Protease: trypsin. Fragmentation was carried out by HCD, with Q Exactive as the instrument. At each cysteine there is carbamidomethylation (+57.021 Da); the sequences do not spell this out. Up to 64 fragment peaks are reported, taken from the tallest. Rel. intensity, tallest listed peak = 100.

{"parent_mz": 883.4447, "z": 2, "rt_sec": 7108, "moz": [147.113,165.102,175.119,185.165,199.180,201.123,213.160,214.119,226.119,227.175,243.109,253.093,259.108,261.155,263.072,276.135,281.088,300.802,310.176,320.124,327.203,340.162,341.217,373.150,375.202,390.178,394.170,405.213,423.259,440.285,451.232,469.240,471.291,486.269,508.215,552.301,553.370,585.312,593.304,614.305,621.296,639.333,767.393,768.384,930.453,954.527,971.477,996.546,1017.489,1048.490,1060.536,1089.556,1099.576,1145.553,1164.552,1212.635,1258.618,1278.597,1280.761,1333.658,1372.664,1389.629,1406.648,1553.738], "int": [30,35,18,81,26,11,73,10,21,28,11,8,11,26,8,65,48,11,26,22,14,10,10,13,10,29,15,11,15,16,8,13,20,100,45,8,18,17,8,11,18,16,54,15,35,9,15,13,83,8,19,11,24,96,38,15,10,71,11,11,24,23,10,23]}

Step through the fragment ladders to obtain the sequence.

The uncharged mass of the precursor at m/z 883.4447 (2+) is 1764.875 Da.

y ions: C-terminus first, starting mass water plus a proton (19.018):
y1 147.113: +128.095 = K
y2 310.176: +163.063 = Y
y3 423.259: +113.083 = L/I
y4 552.301: +129.042 = E
y5 639.333: +87.032 = S
y ion 767.393: +128.060 = a gap that fits Q, or A + G (order open)
y ion 930.453: +163.060 = Y
y ion 1017.489: +87.036 = S
y ion 1164.552: +147.063 = F
y ion 1278.597: +114.045 = N
y ion 1406.648: +128.051 = Q
Last y -> MH+ (whole peptide): 359.23 = a stretch of undetermined residues

The steps fix (359.23 Da)QNFSY(128.060 Da)SELYK, where a mass stands for residues that they leave open. Leu and Ile weigh the same, so both are written L.

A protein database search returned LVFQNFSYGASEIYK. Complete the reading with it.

The gap of 359.23 is LVF, calculated 359.221.
The gap of 128.060 is GA, calculated 128.059.
The peptide's calculated mass is 1764.872 Da.

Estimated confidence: secure, 99%
Annotated peaks: 147.113: y1, 310.176: y2, 423.259: y3, 552.301: y4, 639.333: y5, 767.393: y7, 930.453: y8, 1017.489: y9, 1164.552: y10, 1278.597: y11, 1406.648: y12, 1553.738: y13, 213.160: b2, 1389.629: y12-17, 185.165: a2, 375.202: VFQ internal, 390.178: FQN internal